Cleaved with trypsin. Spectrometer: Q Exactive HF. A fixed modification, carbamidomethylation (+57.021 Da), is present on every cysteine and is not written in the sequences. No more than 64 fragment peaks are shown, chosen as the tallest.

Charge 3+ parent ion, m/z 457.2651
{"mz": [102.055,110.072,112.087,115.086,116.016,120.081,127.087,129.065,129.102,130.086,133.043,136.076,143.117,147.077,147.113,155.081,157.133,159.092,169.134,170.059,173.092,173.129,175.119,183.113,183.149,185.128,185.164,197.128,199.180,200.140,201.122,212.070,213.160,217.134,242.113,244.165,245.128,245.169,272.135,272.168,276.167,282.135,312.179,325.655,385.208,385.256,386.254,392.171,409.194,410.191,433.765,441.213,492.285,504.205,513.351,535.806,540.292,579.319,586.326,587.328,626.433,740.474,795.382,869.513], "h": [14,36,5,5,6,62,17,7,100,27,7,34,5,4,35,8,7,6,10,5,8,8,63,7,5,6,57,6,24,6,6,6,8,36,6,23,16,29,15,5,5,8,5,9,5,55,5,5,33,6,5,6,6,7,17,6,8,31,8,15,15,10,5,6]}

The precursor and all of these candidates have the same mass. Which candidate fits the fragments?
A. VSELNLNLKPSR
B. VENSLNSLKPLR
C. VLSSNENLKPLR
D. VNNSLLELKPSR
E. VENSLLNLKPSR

The answer is C, VLSSNENLKPLR.

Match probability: 0.99
Annotated peaks: 102.06 = E immonium, 112.09 = R-NH3 immonium, 175.12 = y1+, 185.16 = a2+, 213.16 = b2+, 385.26 = y3+, 492.29 = y8++, 513.35 = y4+, 535.81 = y9++, 579.32 = y10++, 626.43 = y5+, 740.47 = y6+, 869.51 = y7+